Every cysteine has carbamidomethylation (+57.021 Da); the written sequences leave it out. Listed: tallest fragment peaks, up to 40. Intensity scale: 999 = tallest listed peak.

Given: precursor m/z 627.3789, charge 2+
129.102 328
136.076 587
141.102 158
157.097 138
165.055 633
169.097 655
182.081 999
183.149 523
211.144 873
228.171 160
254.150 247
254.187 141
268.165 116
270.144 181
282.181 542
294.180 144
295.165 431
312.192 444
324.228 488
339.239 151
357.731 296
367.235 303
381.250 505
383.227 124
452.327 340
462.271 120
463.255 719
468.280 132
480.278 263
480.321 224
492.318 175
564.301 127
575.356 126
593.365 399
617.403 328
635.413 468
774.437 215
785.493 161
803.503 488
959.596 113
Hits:
1. GVPLLPLTPAIY (0.99)
PTMs: none
Chemical formula: C62H100N12O15
Mass error: +0.1 ppm
Backbone bonds with an ion: 8 of 11
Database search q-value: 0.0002
Source protein: Malonate--CoA ligase ACSF3, mitochondrial (ACSF3, Q4G176)
Position in protein: 164-175
Organism: Homo sapiens
Identified fragments:
129.102 328 a2
136.076 587 imm(Y)
141.102 158 none
157.097 138 b2
165.055 633 none
169.097 655 none
182.081 999 y1
183.149 523 none
211.144 873 none
228.171 160 none
254.150 247 b3
254.187 141 none
268.165 116 none
270.144 181 internal TPA
282.181 542 internal PAI
294.180 144 internal PLT-H2O
295.165 431 y2
312.192 444 internal PLT
324.228 488 internal PLL
339.239 151 a4
357.731 296 none
367.235 303 b4
381.250 505 none
383.227 124 internal LTPA
452.327 340 a5
462.271 120 none
463.255 719 y4
468.280 132 none
480.278 263 internal PLTPA
480.321 224 b5
492.318 175 none
564.301 127 y5
575.356 126 none
593.365 399 internal PLTPAI
617.403 328 none
635.413 468 internal PLLPLT
774.437 215 y7
785.493 161 none
803.503 488 none
959.596 113 b10

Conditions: The sample derives from Homo sapiens. Sample conditions: material: prefrontal cortex, sarkosyl-insoluble filament extract; clinical group: FTLD-TDP type C; extract: sarkosyl-insoluble, chymotrypsin digest; fraction: 3. Digestion enzyme: chymotrypsin. Acquisition: HCD on Q Exactive Plus.